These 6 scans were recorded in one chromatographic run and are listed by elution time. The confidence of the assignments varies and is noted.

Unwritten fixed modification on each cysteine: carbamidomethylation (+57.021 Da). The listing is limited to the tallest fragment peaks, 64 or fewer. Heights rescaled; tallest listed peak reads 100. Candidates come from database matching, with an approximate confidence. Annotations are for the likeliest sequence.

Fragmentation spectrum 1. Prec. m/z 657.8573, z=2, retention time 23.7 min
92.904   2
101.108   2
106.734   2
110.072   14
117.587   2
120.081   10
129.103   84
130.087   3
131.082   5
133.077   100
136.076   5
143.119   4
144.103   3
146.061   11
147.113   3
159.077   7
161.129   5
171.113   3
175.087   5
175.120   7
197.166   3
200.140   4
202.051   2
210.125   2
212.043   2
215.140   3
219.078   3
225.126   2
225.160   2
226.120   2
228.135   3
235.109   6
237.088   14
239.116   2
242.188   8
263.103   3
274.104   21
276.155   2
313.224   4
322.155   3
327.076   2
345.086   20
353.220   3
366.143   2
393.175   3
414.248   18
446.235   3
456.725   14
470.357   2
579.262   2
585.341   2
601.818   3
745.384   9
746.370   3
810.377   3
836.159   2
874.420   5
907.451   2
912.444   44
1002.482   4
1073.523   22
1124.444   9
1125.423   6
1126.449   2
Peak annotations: imm K at 101.108, y1+ at 175.120, b2-NH3+ at 225.160, b2+ at 242.188, b3+ at 313.224, y3+ at 446.235, y6+ at 745.384, y7+ at 874.420, y8+ at 1002.482, y9+ at 1073.523
Call: LKAQEGIEQE[Methyl]R
Estimated probability: 35%
Could also be: something unlisted (65%)

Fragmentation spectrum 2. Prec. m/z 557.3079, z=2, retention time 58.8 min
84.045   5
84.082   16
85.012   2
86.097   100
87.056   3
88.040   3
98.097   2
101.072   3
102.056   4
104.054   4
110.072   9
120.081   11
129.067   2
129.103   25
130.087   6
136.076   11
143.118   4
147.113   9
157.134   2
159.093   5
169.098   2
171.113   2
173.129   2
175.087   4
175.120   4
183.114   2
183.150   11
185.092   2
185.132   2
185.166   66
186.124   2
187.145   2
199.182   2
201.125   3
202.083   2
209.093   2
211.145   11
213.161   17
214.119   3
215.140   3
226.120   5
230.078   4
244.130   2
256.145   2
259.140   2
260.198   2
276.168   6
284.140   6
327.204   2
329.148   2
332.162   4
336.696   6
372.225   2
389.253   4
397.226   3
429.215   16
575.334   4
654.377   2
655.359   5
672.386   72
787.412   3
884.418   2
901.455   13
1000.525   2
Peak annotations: imm L/I at 86.097, imm N at 87.056, imm D at 88.040, imm W at 159.093, internal LS-CO at 173.129, internal LS-H2O at 183.114, a2+ at 185.166, internal VN-CO at 186.124, internal LS at 201.125, internal ND-CO at 202.083, b2+ at 213.161, internal VN at 214.119, internal ND at 230.078, internal PW-CO at 256.145, y2-NH3+ at 259.140, y2+ at 276.168, internal PW at 284.140, b3+ at 327.204, internal VND at 329.148, y5++ at 336.696, y3-NH3+ at 372.225, y3+ at 389.253, internal PWL at 397.226, y4+ at 575.334, y5-H2O+ at 654.377, y5-NH3+ at 655.359, y5+ at 672.386, y6+ at 787.412, y7+ at 901.455, y8+ at 1000.525
Call: LVNDPWLSR[Methyl]
Estimated probability: 45%
Could also be: something unlisted (55%)

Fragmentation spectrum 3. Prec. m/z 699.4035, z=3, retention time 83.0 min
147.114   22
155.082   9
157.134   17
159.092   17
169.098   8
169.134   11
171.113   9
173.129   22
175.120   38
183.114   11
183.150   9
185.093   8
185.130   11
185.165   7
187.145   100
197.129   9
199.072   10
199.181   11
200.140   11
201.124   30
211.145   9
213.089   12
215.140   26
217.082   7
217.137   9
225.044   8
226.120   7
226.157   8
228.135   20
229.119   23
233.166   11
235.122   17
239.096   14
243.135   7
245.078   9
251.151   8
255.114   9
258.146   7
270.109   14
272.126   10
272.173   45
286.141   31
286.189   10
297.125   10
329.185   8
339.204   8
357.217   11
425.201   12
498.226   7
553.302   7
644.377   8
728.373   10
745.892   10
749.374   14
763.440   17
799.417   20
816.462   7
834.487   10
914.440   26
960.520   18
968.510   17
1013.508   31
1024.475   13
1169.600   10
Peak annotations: y1+ at 147.114, a2+ at 187.145, b2-H2O+ at 197.129, b2+ at 215.140, b3+ at 329.185, y3+ at 425.201, y4+ at 553.302, y6+ at 763.440
Call: TINLSPHLLETLPIKYDK at M+1
Estimated probability: 70%
Could also be: something unlisted (30%)

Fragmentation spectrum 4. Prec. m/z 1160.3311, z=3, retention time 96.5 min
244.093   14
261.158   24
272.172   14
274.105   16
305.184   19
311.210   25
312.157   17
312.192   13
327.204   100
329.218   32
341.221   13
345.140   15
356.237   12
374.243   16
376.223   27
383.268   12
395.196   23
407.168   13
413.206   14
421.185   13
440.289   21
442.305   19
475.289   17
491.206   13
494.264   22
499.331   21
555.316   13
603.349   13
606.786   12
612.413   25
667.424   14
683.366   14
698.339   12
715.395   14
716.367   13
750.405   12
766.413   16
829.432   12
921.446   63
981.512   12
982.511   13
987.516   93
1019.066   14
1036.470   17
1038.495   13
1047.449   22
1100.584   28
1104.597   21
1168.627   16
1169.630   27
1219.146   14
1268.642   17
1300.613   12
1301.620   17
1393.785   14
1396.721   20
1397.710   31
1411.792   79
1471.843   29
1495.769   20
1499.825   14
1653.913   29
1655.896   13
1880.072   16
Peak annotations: y3+ at 261.158, b3-H2O+ at 311.210, b3-NH3+ at 312.192, internal KPT at 327.204, b3+ at 329.218, internal LIGG at 341.221, internal SAEG at 345.140, y4+ at 374.243, internal VLIG at 383.268, internal KPTI at 440.289, b4+ at 442.305, y5+ at 475.289, y11++ at 494.264, b5+ at 499.331, y7+ at 603.349, b6+ at 612.413, b16++ at 750.405, y11+ at 987.516, y12+ at 1100.584, y15-H2O+ at 1393.785, y15+ at 1411.792, b16+ at 1499.825, y18+ at 1653.913, y20+ at 1880.072
Call: SKIIGIDLGTSNSAAAVLIGGKPTIIPSAEGATIGGK at M+1
Estimated probability: 90%
Could also be: none
Molecular formula: C153H265N41O50
Theoretical neutral mass: 3476.9454 Da
Explained intensity: 49%
Order not shown by the fragments: S1-I3, D7-A16, G20-K22, P23-I25, P27-E30, G31-A32, G35-K37

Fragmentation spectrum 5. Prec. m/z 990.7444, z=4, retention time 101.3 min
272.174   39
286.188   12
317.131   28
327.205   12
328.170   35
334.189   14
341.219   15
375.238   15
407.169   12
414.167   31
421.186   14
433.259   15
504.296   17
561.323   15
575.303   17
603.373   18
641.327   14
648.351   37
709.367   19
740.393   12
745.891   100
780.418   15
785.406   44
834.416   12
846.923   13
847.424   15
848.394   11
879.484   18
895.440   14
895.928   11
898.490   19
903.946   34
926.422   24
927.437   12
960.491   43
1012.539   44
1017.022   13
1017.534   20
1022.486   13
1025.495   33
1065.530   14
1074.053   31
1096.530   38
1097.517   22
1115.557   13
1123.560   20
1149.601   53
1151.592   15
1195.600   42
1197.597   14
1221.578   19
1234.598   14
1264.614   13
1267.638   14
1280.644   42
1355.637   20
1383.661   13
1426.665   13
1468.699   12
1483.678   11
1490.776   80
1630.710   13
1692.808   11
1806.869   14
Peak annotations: b3+ at 317.131, internal VNL at 327.205, internal PHV at 334.189, internal NLL at 341.219, y3+ at 375.238, internal NSDP at 414.167, internal PHVV at 433.259, internal PHVVA at 504.296, y4+ at 561.323, y9++ at 575.303, y5+ at 648.351, y12++ at 745.891, y6+ at 785.406, y14++ at 846.923, y14++ isotope at 847.424, b16-H2O++ at 848.394, y15-NH3++ at 895.440, y7+ at 898.490, y15++ at 903.946, b8+ at 926.422, y16++ at 960.491, y8+ at 1012.539, y17++ at 1017.022, b9+ at 1025.495, y18-NH3++ at 1065.530, y18++ at 1074.053, b10+ at 1096.530, y9+ at 1149.601, b11+ at 1195.600, y10+ at 1280.644, b12+ at 1355.637, b13+ at 1426.665, b14+ at 1483.678, y12+ at 1490.776, y14+ at 1692.808, y15+ at 1806.869
Call: GCVFEPHVVAVCAGTEVNLLNSDPIMHNLHSWSIR at M+1
Estimated probability: 98%
Could also be: none
Molecular formula: C173H268N50O51S3
Theoretical neutral mass: 3957.9077 Da
Explained intensity: 68%
Order not shown by the fragments: G1-V3, F4-V8, T15-V17, S22-D23, P24-I25, S33-R35

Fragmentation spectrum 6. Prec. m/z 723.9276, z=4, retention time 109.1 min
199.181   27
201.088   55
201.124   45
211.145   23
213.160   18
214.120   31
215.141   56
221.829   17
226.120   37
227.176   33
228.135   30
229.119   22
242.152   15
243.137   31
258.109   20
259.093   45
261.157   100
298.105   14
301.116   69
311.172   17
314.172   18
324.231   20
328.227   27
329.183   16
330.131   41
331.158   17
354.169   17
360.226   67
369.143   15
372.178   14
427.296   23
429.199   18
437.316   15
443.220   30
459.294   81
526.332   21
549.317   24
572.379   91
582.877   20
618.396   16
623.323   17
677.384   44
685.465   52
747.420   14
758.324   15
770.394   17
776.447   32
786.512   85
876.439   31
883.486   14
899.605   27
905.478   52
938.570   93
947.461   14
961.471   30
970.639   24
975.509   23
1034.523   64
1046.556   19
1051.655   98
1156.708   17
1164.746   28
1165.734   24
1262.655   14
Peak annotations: internal LL-CO at 199.181, internal AE at 201.088, b2+ at 201.124, internal PL at 211.145, internal LV at 213.160, internal VN at 214.120, internal LT at 215.141, internal LL at 227.176, internal EI at 243.137, internal GEA at 258.109, internal EE at 259.093, y2+ at 261.157, b3-H2O+ at 311.172, internal IAE at 314.172, internal PLL at 324.231, internal LTL at 328.227, b3+ at 329.183, internal AEE at 330.131, internal EEI-H2O at 354.169, y3+ at 360.226, internal EEI at 372.178, internal TLLV at 427.296, internal EIEG at 429.199, internal PLLI at 437.316, y4+ at 459.294, b10++ at 526.332, y5+ at 572.379, b11++ at 582.877, b12++ at 618.396, y6+ at 685.465, y7+ at 786.512, y8+ at 899.605, b9+ at 938.570, y9+ at 970.639, b10+ at 1051.655, y11+ at 1156.708, b11+ at 1164.746
Call: ISQTGKPLLIIAEEIEGEALTLLVVNK at M+1
Estimated probability: 99%
Could also be: none
Molecular formula: C131H227N31O41
Theoretical neutral mass: 2890.6631 Da
Explained intensity: 67%
Order not shown by the fragments: I1-S2, T4-L9, E13-E16, G17-E18, N26-K27

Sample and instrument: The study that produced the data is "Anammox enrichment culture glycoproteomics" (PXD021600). Species listed for the study: Candidatus Kuenenia stuttgartensis and Candidatus Brocadia sapporoensis. Sample conditions: material: enrichment culture biomass. The peptides come from proteins digested with trypsin. Spectra were recorded on Q Exactive using HCD fragmentation.